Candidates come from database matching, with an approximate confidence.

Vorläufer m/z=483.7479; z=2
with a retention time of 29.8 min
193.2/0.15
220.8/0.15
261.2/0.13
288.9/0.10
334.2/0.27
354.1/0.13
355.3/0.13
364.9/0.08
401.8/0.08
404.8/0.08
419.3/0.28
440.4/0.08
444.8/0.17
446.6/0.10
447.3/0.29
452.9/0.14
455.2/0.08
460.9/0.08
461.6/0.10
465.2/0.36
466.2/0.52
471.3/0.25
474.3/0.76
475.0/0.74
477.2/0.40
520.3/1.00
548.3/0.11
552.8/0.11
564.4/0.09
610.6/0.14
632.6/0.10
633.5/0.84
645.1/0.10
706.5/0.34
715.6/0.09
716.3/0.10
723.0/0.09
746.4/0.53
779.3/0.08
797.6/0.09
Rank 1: GYLLTEDR
Probability: 99%
Elemental formula: C42H67N11O15
Error: -0.6 ppm
Measured neutral mass: 965.481 Da
Residues whose order the peaks leave open: E6-R8
Fragment matches: 419.3 is y3, 520.3 is y4, 633.5 is y5, 746.4 is y6, 455.2 is y7^2, 334.2 is b3, 447.3 is b4, 548.3 is b5, 474.3 is p-18^2

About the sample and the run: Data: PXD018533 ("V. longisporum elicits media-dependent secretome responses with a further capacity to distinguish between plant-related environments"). The biological material was derived from Verticillium longisporum. The sample: strain: Vl43; material: culture supernatant (exoproteome); medium: simulated xylem medium; time: 4 days in test medium after 4 days pre-culture. Digest: trypsin. Fragmentation: CID; instrument: LTQ Orbitrap Velos. Expect fragment mass errors of up to 0.5 m/z.